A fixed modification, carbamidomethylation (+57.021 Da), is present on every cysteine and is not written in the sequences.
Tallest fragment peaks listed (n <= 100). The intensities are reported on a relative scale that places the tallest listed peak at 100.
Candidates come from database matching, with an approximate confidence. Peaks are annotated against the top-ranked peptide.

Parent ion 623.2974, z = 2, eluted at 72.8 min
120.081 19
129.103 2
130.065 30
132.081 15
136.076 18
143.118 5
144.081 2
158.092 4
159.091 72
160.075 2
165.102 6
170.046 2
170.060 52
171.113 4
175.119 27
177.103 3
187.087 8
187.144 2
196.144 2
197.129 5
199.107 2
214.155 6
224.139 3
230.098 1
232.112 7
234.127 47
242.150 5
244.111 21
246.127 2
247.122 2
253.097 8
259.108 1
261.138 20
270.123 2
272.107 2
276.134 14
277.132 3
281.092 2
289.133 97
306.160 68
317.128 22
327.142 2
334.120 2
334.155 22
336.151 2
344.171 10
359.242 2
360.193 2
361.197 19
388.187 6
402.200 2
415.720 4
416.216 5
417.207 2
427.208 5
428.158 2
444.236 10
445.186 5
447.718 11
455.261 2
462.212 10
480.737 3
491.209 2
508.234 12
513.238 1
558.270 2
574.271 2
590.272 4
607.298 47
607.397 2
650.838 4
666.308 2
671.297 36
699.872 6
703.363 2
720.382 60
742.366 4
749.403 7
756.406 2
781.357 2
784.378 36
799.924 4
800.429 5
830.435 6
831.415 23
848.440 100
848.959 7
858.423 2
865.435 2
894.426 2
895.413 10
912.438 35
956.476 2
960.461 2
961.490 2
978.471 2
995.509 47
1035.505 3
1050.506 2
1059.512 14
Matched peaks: 175.12 is y1 +R | 361.20 is y2 +W | 508.23 is y3 +M(ox) | 671.30 is y4 +Y | 336.15 is y4++ | 784.38 is y5 +L | 912.44 is y6 +Q | 1059.51 is y7 +F | 334.16 is b2 +WF | 462.21 is b3 +Q | 158.09 is y1-NH3 | 344.17 is y2-NH3 | 444.24 is y3-CH4SO | 491.21 is y3-NH3 | 607.30 is y4-CH4SO | 720.38 is y5-CH4SO | 848.44 is y6-CH4SO | 895.41 is y6-NH3 | 995.51 is y7-CH4SO | 445.19 is b3-NH3 | 558.27 is b4-NH3 | 306.16 is a2 | 120.08 is immonium F | 136.08 is immonium Y | 159.09 is immonium W
Proposed peptides:
1) WFQLYM(ox)WR | very high
Mods: oxidation on M6
Chemical formula: C62H80N14O12S
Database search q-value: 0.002
Protein match: Putative L-lactate dehydrogenase (lldD, P9WND5)
Location: 157-164
Organism: Mycobacterium tuberculosis
Residues the ladder does not order: none

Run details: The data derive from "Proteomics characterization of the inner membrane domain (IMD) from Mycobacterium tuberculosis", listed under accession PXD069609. Origin (species): Mycobacterium tuberculosis TBR27. Sample conditions: material: inner membrane domain fraction; medium: Middlebrook 7H9 with OADC. Protease for the digest: trypsin. Spectra were acquired on Q Exactive.